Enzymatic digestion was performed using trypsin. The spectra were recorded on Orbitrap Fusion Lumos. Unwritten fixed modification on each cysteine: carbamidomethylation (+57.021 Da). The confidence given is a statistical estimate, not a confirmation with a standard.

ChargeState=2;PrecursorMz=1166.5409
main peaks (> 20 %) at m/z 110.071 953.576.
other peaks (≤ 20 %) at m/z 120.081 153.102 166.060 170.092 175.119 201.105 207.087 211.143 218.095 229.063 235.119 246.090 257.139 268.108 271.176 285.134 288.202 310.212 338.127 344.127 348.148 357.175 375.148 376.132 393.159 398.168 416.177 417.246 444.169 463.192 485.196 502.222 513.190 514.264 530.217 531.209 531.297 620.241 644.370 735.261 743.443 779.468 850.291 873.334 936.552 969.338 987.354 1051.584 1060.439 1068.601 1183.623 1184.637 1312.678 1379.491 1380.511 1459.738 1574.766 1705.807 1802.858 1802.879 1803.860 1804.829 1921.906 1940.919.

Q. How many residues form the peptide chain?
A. 19 amino acid residues.

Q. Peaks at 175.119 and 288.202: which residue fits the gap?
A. Measured gap 113.083 versus residue mass 113.084: a match to leucine or isoleucine (L/I).

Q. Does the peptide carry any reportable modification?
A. No modifications to list.

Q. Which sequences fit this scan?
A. {"NMFHPMDFEDDPLVLNEIR": "near certain"}

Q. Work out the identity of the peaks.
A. 953.576 is y8, 110.071 is H immonium, 393.159 is b3, 1068.601 is y9, 246.090 is b2, 1921.906 is y16-H2O, 502.222 is a4, 257.139 is internal-FH-CO, 530.217 is b4, 1459.738 is y12, 288.202 is y2, 218.095 is a2, 644.370 is y5, 120.081 is F immonium, 285.134 is internal-FH, 175.119 is y1, 344.127 is internal-PMD, 1574.766 is y13, 235.119 is internal-HP, 936.552 is y8-NH3, 1312.678 is y11, 1705.807 is y14, 743.443 is y6, 1184.637 is y10 M+1, 735.261 is internal-PMDFED, 1183.623 is y10, 513.190 is b4-NH3, 873.334 is b7, 1802.858 is y15, 416.177 is internal-MFH, 620.241 is internal-PMDFE, 514.264 is y4-NH3, 1379.491 is b11, 310.212 is internal-PLV, 357.175 is internal-LNE, 1051.584 is y9-NH3, 376.132 is b3-NH3, 211.143 is internal-PL, 229.063 is b2-NH3, 375.148 is b3-H2O, 417.246 is y3, 271.176 is y2-NH3

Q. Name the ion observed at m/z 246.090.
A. The signal at m/z 246.090 is annotated b2: the first 2 residues (NM), charge 1+.

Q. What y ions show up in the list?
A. y1, y2, y3, y5, y6, y8, y9, y10, y11, y12, y13, y14 and y15.